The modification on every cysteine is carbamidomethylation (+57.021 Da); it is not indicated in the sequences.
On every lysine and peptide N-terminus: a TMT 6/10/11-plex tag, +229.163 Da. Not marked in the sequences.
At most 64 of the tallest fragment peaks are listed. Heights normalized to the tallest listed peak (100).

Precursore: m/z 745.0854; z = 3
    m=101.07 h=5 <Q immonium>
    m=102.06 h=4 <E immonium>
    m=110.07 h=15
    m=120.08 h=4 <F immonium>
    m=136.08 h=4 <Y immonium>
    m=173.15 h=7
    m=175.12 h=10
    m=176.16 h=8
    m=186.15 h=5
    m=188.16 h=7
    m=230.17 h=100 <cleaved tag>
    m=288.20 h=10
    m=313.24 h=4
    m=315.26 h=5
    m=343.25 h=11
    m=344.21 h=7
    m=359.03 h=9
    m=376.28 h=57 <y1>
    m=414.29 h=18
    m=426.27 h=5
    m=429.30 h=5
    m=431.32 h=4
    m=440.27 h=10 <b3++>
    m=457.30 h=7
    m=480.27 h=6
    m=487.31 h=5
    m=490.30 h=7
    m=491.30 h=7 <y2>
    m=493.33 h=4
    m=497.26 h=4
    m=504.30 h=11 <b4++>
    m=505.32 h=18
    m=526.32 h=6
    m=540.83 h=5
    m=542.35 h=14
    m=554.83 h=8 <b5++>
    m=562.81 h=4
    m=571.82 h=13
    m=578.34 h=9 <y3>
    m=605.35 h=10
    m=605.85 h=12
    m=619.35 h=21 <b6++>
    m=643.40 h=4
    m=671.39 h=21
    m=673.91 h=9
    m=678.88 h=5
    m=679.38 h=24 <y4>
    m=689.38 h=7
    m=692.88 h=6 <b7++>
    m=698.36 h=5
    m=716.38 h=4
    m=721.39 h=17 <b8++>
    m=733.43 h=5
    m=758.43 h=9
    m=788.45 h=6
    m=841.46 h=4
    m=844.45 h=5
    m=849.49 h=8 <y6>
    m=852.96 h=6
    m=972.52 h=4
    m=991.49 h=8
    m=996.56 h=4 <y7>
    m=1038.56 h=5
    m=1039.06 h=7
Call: YKEQTEFGITSDK
Assignment confidence: 0.99
Modified residues: only the fixed ones | Chemical formula: C92[13C]12H164N19[15N]3O31 | Precursor error: +4.3 ppm | Backbone bonds with an ion: 10 of 12 | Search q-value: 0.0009 | Protein match: Inhibitor of nuclear factor kappa-B kinase subunit beta (Ikbkb, O88351) | Location: 497-509

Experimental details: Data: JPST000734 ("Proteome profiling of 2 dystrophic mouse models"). The sample was taken from Mus musculus. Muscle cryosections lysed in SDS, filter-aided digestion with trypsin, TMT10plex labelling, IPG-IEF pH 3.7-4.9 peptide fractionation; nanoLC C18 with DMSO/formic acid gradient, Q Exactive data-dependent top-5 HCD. The sample: strain: C57BL/6 background; material: tibialis anterior muscle; health: mixed: healthy and Duchenne muscular dystrophy models; time: 80 weeks of age; multiplexed genotypes: wild type, mdx, mdx52 (3 mice each); fraction: IEF fraction 62. Digestion of the proteins employed trypsin. Spectra were acquired by HCD fragmentation; the instrument was Q Exactive.